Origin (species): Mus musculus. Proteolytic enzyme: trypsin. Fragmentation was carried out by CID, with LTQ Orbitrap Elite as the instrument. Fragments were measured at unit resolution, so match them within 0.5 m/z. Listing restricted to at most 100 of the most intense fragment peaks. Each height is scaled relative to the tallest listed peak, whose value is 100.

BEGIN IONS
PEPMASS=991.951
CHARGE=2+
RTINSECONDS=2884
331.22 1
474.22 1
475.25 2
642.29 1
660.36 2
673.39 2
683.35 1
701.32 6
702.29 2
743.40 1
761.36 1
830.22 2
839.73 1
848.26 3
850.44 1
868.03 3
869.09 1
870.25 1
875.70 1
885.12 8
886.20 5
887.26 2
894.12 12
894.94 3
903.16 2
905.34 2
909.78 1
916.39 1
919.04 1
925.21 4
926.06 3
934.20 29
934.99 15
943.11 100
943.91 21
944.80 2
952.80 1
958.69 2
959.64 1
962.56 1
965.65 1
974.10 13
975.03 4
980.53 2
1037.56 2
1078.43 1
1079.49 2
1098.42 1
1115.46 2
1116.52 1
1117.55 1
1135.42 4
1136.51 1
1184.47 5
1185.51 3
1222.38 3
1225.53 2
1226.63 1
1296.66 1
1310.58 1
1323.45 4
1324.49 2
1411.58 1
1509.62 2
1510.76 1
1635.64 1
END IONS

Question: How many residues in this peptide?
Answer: The peptide has 19 residues.

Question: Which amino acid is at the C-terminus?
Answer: Lysine (K).

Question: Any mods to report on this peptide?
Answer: Yes, this peptide has phosphorylation on S12.

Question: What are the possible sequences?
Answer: DKTESVTSGPLS(ph)PEGSPSK
Est. probability: 0.98
Runners-up: nothing close

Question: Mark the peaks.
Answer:
y7	701.32
y7 isotope	702.29
b8-H2O	830.22
b8	848.26
y18-H3PO4²⁺	885.12
b9	905.34
y18²⁺	934.20
precursor-H3PO4²⁺	943.11
b11	1115.46
b11 isotope	1116.52
y11	1135.42
y11 isotope	1136.51
b12-H3PO4	1184.47
b12-H3PO4 isotope	1185.51
y12	1222.38
y13-H3PO4	1225.53
y13-H3PO4 isotope	1226.63
y13	1323.45
y15-H3PO4	1411.58

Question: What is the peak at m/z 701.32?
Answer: That peak, m/z 701.32, is y7: the last 7 residues (PEGSPSK), charge 1+.